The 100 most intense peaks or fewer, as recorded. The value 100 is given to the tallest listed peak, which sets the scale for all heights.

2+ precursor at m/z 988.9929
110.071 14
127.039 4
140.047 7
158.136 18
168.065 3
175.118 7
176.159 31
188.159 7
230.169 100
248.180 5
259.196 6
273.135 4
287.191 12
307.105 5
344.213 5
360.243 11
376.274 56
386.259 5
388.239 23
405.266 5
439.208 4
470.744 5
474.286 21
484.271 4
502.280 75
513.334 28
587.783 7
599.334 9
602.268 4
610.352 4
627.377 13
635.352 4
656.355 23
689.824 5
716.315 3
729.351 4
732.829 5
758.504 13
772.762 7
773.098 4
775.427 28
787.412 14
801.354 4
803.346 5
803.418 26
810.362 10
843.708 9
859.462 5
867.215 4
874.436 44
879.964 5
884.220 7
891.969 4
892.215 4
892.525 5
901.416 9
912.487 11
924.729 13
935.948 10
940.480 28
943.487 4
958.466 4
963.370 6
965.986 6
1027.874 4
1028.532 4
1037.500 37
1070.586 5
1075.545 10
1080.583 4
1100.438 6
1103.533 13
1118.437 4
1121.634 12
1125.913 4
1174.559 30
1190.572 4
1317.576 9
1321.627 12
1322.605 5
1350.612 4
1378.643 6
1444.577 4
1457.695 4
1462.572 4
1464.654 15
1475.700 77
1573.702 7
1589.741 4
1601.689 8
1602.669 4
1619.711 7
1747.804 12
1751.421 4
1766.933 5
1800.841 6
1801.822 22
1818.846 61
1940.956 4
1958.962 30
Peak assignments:
y(1): 376.274
y(2): 513.334
y(3): 627.377
y(4): 787.412
y(5): 874.436
y(6): 1037.500
y(7): 1174.559
y(7)²⁺: 587.783
y(8): 1321.627
y(9): 1378.643
y(9)²⁺: 689.824
y(10): 1475.700
y(11): 1589.741
b(1): 287.191
b(2): 388.239
b(3): 502.280
b(4): 599.334
b(5): 656.355
b(6): 803.418
b(7): 940.480
b(7)²⁺: 470.744
b(8): 1103.533
b(9): 1190.572
b(10): 1350.612
b(11): 1464.654
b(11)²⁺: 732.829
b(12): 1601.689
b(12)²⁺: 801.354
y(3)-NH3: 610.352
y(10)-H2O: 1457.695
y(10)-H2O²⁺: 729.351
b(3)-H2O: 484.271
a(1): 259.196
a(2): 360.243
a(3): 474.286
a(6): 775.427
a(7): 912.487
a(8): 1075.545
a(10): 1322.605
a(12): 1573.702
internal PGFH: 439.208
internal PGFHY: 602.268
immonium H: 110.071
whole tag: 230.169
Candidate: (+229.16)-GTNPGFHYSC(+57.02)NHK(+229.16), 99%
Modifications: a TMT 6/10/11-plex tag on the N-terminus, carbamidomethylation on C10 and a TMT 6/10/11-plex tag on K13
Formula: C81[13C]8H131N23[15N]2O24S
Precursor error: -0.8 ppm
Species: Nematostella vectensis
Residues whose order the peaks leave open: none

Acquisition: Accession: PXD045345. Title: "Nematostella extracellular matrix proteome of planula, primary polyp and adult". The analysed material came from Nematostella vectensis. Sample details: material: decellularized mesoglea (extracellular matrix). Protease for the digest: trypsin. Instrument | Q Exactive.